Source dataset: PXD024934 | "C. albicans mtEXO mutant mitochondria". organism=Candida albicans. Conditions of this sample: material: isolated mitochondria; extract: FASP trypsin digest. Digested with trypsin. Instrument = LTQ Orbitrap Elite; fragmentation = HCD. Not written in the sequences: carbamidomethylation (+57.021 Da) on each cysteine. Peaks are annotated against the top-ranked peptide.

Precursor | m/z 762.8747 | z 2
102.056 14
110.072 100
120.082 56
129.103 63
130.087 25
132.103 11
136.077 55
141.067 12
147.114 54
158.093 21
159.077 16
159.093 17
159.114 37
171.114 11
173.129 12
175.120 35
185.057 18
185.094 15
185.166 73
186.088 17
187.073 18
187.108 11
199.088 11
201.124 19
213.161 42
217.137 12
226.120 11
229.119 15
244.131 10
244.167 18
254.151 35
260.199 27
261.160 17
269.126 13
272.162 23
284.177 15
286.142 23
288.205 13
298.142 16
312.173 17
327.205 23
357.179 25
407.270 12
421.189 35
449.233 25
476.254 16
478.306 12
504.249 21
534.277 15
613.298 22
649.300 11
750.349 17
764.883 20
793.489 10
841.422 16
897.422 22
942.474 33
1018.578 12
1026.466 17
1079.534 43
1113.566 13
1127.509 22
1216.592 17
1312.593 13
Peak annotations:
mz,ion
147.11,y1 +K
261.16,y2 +N
421.19,y3 +C
534.28,y4 +I
649.30,y5 +D
750.35,y6 +T
897.42,y7 +F
1026.47,y8 +E
1127.51,y9 +T
1312.59,y11 +NA
213.16,b2 +LV
327.21,b3 +N
129.10,y1-H2O
130.09,y1-NH3
244.13,y2-NH3
185.17,a2
102.06,Imm-E
120.08,Imm-F
Match: LVNATEFTDICNK
Confidence: confident
Calculated mass: 1523.7290 Da
Error: +3.8 ppm
Matched intensity: 35%
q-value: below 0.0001
Protein: DNA-directed RNA polymerase (RPO41, A0A1D8PCA4)